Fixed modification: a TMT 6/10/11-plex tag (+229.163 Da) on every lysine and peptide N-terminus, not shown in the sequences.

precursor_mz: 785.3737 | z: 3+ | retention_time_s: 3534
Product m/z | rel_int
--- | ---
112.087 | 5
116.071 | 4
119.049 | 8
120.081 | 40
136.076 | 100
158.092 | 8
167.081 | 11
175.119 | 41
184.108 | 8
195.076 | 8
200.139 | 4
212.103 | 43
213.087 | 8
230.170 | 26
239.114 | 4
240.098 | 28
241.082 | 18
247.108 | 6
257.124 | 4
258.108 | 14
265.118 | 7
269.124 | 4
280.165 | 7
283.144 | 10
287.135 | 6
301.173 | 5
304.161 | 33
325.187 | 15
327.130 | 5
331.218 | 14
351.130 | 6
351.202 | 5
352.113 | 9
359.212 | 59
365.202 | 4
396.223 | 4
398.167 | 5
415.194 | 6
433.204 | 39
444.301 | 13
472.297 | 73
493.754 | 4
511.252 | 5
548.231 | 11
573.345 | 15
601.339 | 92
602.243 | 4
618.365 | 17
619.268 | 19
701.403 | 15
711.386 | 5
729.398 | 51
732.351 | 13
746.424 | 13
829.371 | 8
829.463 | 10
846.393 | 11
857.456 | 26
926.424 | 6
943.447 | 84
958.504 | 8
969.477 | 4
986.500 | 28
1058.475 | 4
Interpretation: ELEQQEYFDPNLADEER
P(correct): 0.99
Calculated mass: 2353.0913 Da | Matched intensity: 86% | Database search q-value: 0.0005 | Measured neutral mass: 2353.099 Da
Annotated peaks:
- Imm-R-NH3, 112.087
- Imm-F, 120.081
- Imm-Y, 136.076
- y1-NH3, 158.092
- y1, 175.119
- internal PN-CO, 184.108
- internal PN, 212.103
- internal DP, 213.087
- intact tag, 230.170
- internal EQ-H2O, 240.098
- internal QQ, 257.124
- internal EQ, 258.108
- y2-NH3, 287.135
- y2, 304.161
- internal PNL, 325.187
- internal DPN, 327.130
- a1, 331.218
- b1, 359.212
- internal PNLA, 396.223
- y3-H2O, 415.194
- y3, 433.204
- a2, 444.301
- b2, 472.297
- internal PNLAD, 511.252
- y4, 548.231
- a3, 573.345
- b3, 601.339
- y5-NH3, 602.243
- y5, 619.268
- a4, 701.403
- b4-H2O, 711.386
- b4, 729.398
- y6, 732.351
- y7-NH3, 829.371
- a5, 829.463
- y7, 846.393
- b5, 857.456
- y8-NH3, 926.424
- y8, 943.447
- a6, 958.504
- b6-NH3, 969.477
- b6, 986.500
- y9, 1058.475

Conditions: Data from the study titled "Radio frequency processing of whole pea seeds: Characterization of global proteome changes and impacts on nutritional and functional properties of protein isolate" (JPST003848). The sample was sourced from Lathyrus oleraceus subsp. oleraceus. Conditions of this sample: material: seed protein isolate. Proteins were proteolysed with trypsin. For these measurements the instrument was Q Exactive and fragmentation was done by HCD.